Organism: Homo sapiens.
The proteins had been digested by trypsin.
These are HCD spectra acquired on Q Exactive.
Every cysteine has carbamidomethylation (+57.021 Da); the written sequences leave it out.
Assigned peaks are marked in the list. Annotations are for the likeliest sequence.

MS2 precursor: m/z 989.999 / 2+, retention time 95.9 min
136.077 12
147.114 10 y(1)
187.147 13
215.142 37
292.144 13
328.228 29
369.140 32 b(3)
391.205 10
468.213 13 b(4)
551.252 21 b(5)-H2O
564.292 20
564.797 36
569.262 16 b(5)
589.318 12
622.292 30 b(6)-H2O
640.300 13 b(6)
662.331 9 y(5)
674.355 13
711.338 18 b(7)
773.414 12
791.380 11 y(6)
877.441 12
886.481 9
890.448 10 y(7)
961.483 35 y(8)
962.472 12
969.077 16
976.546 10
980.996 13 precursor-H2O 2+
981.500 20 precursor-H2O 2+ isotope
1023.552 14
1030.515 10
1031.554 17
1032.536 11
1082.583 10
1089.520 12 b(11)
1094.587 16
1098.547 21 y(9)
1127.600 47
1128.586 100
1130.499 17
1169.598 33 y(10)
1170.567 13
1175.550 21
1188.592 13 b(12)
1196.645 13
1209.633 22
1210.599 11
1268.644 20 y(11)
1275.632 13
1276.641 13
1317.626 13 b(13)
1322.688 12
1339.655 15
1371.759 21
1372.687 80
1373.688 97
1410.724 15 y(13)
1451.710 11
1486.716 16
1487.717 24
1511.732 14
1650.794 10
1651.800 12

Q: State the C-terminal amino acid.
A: Lysine, i.e. K.

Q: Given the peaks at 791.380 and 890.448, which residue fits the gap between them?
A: The spacing comes out at 99.068. That corresponds to valine (V), residue mass 99.068.

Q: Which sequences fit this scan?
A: [-17.0265]-QEQVTAAVAHAVEQQMQK (prob. 0.99)